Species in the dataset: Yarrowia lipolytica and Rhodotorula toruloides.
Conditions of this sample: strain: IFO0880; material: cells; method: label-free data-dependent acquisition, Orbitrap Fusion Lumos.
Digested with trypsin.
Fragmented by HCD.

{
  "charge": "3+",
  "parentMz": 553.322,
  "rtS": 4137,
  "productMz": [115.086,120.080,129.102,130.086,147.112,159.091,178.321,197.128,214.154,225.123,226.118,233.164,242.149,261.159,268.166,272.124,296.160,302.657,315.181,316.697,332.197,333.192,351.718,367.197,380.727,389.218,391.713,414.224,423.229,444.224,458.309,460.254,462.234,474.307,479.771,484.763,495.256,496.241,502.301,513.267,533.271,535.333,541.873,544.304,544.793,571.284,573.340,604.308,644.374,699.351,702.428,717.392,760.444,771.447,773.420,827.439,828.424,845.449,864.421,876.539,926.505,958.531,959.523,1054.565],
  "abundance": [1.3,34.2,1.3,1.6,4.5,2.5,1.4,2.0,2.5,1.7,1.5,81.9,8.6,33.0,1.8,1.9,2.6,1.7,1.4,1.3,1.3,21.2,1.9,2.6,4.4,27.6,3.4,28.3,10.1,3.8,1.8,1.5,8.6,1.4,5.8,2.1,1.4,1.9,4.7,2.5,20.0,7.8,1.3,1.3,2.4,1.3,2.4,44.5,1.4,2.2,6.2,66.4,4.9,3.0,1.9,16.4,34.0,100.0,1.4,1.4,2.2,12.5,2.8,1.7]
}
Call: LRPPAPQVN[Ammonia-loss]PFLLGR
How sure: 0.40
Neutral mass: 1656.944 Da
Fragment assignments: immonium F = 120.080, b6++ = 316.697, y6++ = 351.718, b7++ = 380.727, y7-NH3++ = 391.713, y4 = 458.309, b5 = 535.333, y6 = 702.428, b7 = 760.444